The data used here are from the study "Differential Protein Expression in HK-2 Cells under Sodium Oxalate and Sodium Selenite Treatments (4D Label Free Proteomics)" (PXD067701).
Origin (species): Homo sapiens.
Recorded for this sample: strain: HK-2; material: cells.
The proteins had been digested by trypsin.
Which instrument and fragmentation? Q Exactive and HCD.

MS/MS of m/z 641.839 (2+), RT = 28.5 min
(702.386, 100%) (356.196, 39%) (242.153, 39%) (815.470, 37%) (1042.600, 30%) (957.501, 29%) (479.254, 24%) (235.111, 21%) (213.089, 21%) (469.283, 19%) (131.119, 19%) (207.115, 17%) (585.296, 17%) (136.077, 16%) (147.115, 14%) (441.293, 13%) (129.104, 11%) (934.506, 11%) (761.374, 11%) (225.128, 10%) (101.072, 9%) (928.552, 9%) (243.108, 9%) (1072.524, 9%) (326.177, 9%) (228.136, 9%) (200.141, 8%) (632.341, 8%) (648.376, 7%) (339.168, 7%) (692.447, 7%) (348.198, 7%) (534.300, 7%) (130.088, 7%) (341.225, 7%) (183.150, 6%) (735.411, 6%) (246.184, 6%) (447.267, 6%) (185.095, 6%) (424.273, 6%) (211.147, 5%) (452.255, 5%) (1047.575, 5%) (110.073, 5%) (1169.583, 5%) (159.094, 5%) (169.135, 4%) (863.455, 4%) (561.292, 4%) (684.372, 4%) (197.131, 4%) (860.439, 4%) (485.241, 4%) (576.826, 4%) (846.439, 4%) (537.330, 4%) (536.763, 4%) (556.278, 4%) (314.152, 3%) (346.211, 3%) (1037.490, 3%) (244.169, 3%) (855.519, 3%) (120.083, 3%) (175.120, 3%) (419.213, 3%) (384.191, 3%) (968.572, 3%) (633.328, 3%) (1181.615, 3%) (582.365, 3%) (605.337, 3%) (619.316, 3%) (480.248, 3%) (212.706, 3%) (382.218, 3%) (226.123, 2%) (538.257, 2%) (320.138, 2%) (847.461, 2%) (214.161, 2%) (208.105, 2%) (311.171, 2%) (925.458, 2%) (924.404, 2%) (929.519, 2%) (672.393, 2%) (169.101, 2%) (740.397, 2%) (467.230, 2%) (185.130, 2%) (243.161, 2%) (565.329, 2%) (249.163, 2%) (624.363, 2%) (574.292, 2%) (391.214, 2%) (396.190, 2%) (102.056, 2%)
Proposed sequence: IPDPVEAGEEVK - 99%
Elemental formula: C56H91N13O21
Cleavages seen: 9 of 11
Protein's organism: Homo sapiens
Cleavage: one end was not made by the enzyme
Residues the ladder does not order: G8-E10
Fragment annotation: y1+ +K at 147.115, y2+ +V at 246.184, y5+ +GEE at 561.292, y6+ +A at 632.341, y7+ +E at 761.374, y8+ +V at 860.439, y9+ +P at 957.501, y9++ at 479.254, y10+ +D at 1072.524, y10++ at 536.763, y11+ +P at 1169.583, y11++ at 585.296, b2+ +IP at 211.147, b3+ +D at 326.177, b10+ at 1037.490, y1-H2O+ at 129.104, y1-NH3+ at 130.088, a2+ at 183.150, precursor-NH3++ at 633.328, imm E at 102.056